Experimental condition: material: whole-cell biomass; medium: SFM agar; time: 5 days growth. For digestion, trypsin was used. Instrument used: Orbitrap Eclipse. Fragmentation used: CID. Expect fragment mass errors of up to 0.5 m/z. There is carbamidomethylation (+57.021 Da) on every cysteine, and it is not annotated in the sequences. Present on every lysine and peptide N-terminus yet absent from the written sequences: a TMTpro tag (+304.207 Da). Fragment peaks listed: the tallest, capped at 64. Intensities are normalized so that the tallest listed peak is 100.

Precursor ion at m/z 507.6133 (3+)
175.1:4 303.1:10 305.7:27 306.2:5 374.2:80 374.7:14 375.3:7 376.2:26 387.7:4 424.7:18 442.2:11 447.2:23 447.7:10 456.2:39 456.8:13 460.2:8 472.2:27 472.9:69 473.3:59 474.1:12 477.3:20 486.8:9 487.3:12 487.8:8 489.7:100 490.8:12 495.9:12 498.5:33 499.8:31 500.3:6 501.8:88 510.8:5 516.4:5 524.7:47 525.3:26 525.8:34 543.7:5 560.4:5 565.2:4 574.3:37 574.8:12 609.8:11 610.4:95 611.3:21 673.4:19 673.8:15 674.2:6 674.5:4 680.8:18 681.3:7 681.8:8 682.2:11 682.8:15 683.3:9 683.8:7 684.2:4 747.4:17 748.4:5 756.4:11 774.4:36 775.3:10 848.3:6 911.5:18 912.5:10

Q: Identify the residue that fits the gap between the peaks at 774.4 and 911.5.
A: Gap: 137.1 | Match: histidine (H) | Residue mass: 137.1

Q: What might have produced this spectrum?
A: AEPATHHVAGAR
Confidence in the match: very strong

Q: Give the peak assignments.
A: {"y6": 610.4, "p-H2O(3+)": 501.8, "y4": 374.2, "y5": 473.3, "b7(2+)": 524.7, "b6(2+)": 456.2, "b8(2+) or a3": 574.3, "b5": 774.4, "y6(2+)": 305.7, "b1": 376.2, "b6-H2O(2+)": 447.2, "y6 iso1": 611.3, "a2": 477.3, "b4": 673.4, "y8(2+)": 424.7, "b6": 911.5, "y7": 747.4, "b11(2+)": 673.8, "y5 iso1": 474.1, "b2-H2O": 487.3, "b9(2+)": 609.8, "b5-H2O": 756.4, "b6 iso1": 912.5, "b5 iso1": 775.3, "y3": 303.1, "y9(2+)": 460.2, "y8": 848.3, "y7 iso1": 748.4, "y1": 175.1}

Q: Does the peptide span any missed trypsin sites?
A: No site was missed.